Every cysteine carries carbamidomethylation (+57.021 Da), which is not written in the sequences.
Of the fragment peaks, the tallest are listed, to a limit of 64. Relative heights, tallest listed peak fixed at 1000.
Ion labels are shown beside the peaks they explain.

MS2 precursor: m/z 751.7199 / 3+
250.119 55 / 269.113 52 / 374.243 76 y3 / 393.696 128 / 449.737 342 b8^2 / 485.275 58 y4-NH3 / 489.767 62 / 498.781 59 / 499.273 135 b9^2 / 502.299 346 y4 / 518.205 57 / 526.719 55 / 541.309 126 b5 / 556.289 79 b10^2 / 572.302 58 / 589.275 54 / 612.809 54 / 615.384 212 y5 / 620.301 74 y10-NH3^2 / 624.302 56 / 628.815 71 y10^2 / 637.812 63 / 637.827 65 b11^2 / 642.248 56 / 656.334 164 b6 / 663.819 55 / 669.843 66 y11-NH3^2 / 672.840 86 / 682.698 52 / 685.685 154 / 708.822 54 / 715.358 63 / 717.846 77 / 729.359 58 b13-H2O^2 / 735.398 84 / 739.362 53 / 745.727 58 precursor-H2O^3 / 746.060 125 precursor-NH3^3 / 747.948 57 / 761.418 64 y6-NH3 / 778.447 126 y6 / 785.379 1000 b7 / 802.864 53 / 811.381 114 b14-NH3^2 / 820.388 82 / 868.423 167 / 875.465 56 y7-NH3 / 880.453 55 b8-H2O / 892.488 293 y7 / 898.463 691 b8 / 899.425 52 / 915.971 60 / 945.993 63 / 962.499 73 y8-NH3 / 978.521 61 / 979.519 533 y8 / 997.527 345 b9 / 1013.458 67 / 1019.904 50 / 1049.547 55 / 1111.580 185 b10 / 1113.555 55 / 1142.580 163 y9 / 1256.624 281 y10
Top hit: RLPSSDELVNYSNYLQLNK 0.99
Formula: C99H157N27O33 | Precursor error: -2.6 ppm | Matched intensity: 72% | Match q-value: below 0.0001 | Residues the ladder does not order: R1-S5, L17-K19

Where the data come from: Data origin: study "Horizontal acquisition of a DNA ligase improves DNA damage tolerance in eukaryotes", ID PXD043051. The sample was obtained from Adineta vaga. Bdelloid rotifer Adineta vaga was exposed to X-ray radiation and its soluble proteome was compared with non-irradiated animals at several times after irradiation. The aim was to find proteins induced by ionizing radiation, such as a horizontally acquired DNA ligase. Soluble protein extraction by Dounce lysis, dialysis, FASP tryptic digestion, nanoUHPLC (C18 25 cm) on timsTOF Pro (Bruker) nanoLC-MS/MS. Recorded for this sample: material: whole animal soluble protein extract. The proteins had been digested by trypsin. Data were collected on timsTOF Pro.